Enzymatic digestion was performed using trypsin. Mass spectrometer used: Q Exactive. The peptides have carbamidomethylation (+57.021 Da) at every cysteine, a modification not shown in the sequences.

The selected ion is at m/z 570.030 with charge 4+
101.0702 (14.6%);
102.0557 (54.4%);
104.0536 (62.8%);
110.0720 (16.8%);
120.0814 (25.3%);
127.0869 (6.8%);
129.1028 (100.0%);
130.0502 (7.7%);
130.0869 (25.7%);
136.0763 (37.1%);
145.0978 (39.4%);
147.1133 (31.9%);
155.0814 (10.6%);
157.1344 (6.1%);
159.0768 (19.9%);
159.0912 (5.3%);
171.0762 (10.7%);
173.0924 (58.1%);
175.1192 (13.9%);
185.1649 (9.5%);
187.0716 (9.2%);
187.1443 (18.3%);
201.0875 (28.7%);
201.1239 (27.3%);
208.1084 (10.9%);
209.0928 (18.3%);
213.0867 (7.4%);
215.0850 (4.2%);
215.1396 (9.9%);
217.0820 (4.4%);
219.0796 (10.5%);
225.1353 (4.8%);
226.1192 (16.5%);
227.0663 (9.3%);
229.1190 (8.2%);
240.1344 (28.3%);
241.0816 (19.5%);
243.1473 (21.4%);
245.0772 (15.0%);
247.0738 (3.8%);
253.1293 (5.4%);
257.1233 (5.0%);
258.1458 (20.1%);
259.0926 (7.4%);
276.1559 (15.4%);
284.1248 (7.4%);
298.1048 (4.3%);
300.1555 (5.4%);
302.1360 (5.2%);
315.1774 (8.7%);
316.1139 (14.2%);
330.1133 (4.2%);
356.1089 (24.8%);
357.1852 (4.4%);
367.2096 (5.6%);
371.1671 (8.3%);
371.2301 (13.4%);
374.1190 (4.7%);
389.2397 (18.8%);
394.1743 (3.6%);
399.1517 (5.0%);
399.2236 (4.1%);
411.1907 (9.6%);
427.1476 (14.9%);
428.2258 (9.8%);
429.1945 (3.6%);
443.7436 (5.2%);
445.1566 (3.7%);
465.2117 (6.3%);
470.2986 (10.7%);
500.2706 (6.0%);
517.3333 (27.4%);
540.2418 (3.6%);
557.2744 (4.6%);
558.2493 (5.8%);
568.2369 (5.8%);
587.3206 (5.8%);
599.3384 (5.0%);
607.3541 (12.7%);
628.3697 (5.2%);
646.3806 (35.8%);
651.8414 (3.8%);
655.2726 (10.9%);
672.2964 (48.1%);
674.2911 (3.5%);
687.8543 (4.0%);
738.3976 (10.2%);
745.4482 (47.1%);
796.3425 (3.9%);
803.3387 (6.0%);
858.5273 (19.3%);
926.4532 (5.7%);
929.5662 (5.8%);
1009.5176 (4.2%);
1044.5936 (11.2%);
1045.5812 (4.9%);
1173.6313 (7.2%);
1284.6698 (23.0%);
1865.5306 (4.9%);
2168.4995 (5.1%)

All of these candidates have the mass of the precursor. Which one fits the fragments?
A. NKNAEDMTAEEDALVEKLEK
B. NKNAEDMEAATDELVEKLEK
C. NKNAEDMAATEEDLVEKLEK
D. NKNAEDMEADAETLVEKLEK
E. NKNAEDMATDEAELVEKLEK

Candidate A: NKNAEDMTAEEDALVEKLEK. Totals of matched b and y ions: 18 for A, 13 for B, 13 for C, 13 for D and 14 for E.

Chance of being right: 0.99
Annotation: 102.0557 [imm E], 104.0536 [imm M], 129.1028 [y1-H2O], 130.0869 [y1-NH3], 147.1133 [y1], 225.1353 [b2-H2O], 226.1192 [b2-NH3], 243.1473 [b2], 258.1458 [y2-H2O], 276.1559 [y2], 284.1248 [internal TAE-H2O], 298.1048 [internal AED-H2O], 300.1555 [internal DAL], 302.1360 [internal TAE], 315.1774 [y5-NH3²⁺], 316.1139 [internal AED], 356.1089 [internal EED-H2O], 357.1852 [b3], 371.2301 [y3-H2O], 374.1190 [internal EED], 389.2397 [y3], 399.2236 [internal DALV], 411.1907 [b4-NH3], 428.2258 [b4], 445.1566 [internal AEED], 470.2986 [internal LVEK], 500.2706 [internal EKLE], 517.3333 [y4], 540.2418 [b5-NH3], 557.2744 [b5], 587.3206 [y10²⁺], 628.3697 [y5-H2O], 646.3806 [y5], 651.8414 [y11²⁺], 655.2726 [b6-NH3], 672.2964 [b6], 745.4482 [y6], 803.3387 [b7], 858.5273 [y7], 929.5662 [y8], 1044.5936 [y9], 1173.6313 [y10], 1284.6698 [y11-H2O]